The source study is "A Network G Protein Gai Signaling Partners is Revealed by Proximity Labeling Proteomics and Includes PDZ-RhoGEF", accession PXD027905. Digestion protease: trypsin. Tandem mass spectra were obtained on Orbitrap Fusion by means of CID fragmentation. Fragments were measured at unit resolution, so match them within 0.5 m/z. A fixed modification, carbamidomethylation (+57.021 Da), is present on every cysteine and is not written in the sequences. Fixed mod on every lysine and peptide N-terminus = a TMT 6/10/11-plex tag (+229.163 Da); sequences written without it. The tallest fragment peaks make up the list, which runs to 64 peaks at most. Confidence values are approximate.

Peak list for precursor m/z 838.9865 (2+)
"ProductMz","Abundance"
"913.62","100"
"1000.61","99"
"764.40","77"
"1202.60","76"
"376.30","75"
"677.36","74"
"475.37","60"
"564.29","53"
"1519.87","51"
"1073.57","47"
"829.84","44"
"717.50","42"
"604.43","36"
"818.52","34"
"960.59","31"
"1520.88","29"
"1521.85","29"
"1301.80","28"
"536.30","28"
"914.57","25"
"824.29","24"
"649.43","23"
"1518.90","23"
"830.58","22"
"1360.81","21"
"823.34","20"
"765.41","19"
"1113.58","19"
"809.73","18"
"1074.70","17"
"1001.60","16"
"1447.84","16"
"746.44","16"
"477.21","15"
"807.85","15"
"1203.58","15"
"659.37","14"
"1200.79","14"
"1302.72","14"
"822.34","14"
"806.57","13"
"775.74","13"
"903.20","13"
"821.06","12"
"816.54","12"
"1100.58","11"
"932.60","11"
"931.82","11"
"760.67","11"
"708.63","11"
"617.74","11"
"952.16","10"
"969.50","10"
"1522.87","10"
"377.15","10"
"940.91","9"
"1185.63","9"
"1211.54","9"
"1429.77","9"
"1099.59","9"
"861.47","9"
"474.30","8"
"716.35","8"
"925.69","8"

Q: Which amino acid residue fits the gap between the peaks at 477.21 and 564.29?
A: That is a gap of 87.08, so it matches serine (S) (residue mass 87.03).

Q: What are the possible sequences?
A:
  SCSISPVLEVK (firm)

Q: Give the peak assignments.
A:
ion	m/z
y1	376.30
y1 isotope	377.15
y2	475.37
b2	477.21
a3	536.30
b3	564.29
y3	604.43
a4	649.43
b4-H2O	659.37
b4	677.36
y4	717.50
b5-H2O	746.44
b5	764.40
b5 isotope	765.41
y5	816.54
p-H2O++	829.84
b6	861.47
y6	913.62
y6 isotope	914.57
b7	960.59
y7	1000.61
y7 isotope	1001.60
b8	1073.57
b8 isotope	1074.70
y9	1200.79
b9	1202.60
b9 isotope	1203.58
b10	1301.80
b10 isotope	1302.72
y10	1360.81

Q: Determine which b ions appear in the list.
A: b2, b3, b4, b5, b6, b7, b8, b9 and b10.

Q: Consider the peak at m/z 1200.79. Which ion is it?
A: That's y9 at m/z 1200.79, in other words the last 9 residues (SISPVLEVK), charge 1+.

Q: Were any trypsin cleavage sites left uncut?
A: No missed cleavages.

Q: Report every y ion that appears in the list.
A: y1, y2, y3, y4, y5, y6, y7, y9 and y10.